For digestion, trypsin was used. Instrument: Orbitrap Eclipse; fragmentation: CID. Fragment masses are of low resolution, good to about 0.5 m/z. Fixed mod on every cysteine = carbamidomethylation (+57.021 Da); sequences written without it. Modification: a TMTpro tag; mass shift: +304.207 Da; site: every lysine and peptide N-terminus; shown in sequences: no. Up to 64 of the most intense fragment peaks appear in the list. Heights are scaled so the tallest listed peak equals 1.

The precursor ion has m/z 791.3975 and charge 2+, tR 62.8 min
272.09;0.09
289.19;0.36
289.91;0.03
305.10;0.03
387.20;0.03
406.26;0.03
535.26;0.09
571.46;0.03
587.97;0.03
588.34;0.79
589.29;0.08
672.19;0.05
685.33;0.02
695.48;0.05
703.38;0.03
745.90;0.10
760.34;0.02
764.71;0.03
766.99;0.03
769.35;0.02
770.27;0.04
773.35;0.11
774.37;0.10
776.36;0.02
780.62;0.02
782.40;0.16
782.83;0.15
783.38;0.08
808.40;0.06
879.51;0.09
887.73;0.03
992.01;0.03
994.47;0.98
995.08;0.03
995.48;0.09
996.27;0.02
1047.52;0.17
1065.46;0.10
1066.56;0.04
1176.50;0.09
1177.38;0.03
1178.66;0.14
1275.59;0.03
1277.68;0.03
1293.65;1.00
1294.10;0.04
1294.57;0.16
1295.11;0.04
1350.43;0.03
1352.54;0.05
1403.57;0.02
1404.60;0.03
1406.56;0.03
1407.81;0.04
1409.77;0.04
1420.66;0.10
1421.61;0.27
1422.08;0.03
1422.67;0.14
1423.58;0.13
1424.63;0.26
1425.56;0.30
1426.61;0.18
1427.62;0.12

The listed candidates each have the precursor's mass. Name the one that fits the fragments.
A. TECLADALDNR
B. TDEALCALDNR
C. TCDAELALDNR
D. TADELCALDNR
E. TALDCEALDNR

Best fit: A

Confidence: 0.99
Fragment ions: 272.09 [y2-NH3] | 289.19 [y2] | 387.20 [y3-NH3] | 406.26 [b1] | 535.26 [b2] | 588.34 [y5] | 589.29 [y5 isotope] | 685.33 [y6-H2O] | 695.48 [b3] | 703.38 [y6] | 774.37 [y7] | 782.40 [parent-H2O 2+] | 808.40 [b4] | 879.51 [b5] | 994.47 [b6] | 1047.52 [y9] | 1065.46 [b7] | 1066.56 [b7 isotope] | 1176.50 [y10] | 1177.38 [y10 isotope] | 1178.66 [b8] | 1275.59 [b9-H2O] | 1293.65 [b9] | 1407.81 [b10]